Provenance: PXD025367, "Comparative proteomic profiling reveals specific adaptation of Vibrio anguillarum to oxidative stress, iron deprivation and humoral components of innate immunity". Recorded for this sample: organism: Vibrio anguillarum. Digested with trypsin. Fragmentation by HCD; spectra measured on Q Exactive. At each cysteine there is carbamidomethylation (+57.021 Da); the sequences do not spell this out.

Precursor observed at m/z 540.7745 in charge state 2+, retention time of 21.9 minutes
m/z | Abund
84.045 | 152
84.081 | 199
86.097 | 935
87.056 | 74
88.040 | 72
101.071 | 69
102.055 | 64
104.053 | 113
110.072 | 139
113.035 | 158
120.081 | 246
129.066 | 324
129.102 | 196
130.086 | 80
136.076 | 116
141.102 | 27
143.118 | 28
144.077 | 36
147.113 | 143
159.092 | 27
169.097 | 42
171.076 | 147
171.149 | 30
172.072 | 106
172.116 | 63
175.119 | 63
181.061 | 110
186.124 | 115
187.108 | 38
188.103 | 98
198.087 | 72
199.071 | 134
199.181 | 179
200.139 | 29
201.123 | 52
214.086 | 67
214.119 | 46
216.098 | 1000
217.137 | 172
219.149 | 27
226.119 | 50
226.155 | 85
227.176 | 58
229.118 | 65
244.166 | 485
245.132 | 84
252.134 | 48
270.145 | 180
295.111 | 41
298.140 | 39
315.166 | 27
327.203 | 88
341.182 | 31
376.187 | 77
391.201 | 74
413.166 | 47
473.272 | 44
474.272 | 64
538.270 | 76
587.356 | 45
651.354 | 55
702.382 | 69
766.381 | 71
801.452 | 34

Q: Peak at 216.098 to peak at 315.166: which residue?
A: The gap is 99.068, which matches valine (V), residue mass 99.068.

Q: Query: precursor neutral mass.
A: Using (m/z − 1.00728) × 2, the mass is 1079.534 Da.

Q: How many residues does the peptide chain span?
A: The peptide is 9 residues long.

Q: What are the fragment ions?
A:
147.11 → y1 +K
244.17 → y2 +P
391.20 → y3 +M[Oxidation]
538.27 → y4 +F
651.35 → y5 +I
766.38 → y6 +D
216.10 → b2 +TN
315.17 → b3 +V
129.10 → y1-18
130.09 → y1-17
226.16 → y2-18
327.20 → y3-64
474.27 → y4-64
587.36 → y5-64
702.38 → y6-64
801.45 → y7-64
198.09 → b2-18
199.07 → b2-17
298.14 → b3-17
413.17 → b4-17
188.10 → a2
186.12 → internal NV-28
201.12 → internal DI-28
214.12 → internal NV
229.12 → internal DI
295.11 → internal FM[Oxidation]
376.19 → internal DIF
84.08 → immonium K-17
86.10 → immonium L/I
87.06 → immonium N
88.04 → immonium D
104.05 → immonium M
120.08 → immonium F

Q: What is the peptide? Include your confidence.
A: TNVDIFM[Oxidation]PK
ID confidence: confident, 99%